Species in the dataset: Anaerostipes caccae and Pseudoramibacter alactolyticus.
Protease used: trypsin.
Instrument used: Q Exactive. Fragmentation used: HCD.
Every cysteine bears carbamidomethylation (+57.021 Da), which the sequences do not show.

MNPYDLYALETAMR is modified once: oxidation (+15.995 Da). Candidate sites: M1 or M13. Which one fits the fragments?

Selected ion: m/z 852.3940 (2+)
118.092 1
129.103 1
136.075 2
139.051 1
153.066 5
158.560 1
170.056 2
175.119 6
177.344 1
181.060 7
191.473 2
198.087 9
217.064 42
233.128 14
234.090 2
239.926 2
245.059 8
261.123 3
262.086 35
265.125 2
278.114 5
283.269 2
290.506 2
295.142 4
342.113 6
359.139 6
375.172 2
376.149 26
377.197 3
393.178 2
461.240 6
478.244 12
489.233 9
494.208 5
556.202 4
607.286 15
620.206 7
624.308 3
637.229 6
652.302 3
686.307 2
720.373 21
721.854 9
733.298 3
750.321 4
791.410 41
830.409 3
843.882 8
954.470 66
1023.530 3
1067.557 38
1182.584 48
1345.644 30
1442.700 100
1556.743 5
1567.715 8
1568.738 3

The modification is placed on M1, which gives M[+15.9949]NPYDLYALETAMR. Ion(s) y8+ at 954.470, y10+ at 1182.584 and y12+ at 1442.700: match for M1, no match for M13.

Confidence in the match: 99%
Assigned peaks:
| m/z | ion |
|---|---|
| 136.08 | imm Y |
| 175.12 | y1+ |
| 198.09 | b2-CH4SO+ |
| 233.13 | PY-CO internal |
| 234.09 | a2+ |
| 245.06 | b2-NH3+ |
| 261.12 | PY internal |
| 262.09 | b2+ |
| 295.14 | b3-CH4SO+ |
| 342.11 | b3-NH3+ |
| 359.14 | b3+ |
| 376.15 | PYD internal |
| 377.20 | y3+ |
| 478.24 | y4+ |
| 489.23 | PYDL internal |
| 607.29 | y5+ |
| 620.21 | b5-NH3+ |
| 637.23 | b5+ |
| 652.30 | PYDLY internal |
| 720.37 | y6+ |
| 721.85 | y12++ |
| 750.32 | b6+ |
| 791.41 | y7+ |
| 843.88 | precursor-NH3++ |
| 954.47 | y8+ |
| 1067.56 | y9+ |
| 1182.58 | y10+ |
| 1345.64 | y11+ |
| 1442.70 | y12+ |
| 1556.74 | y13+ |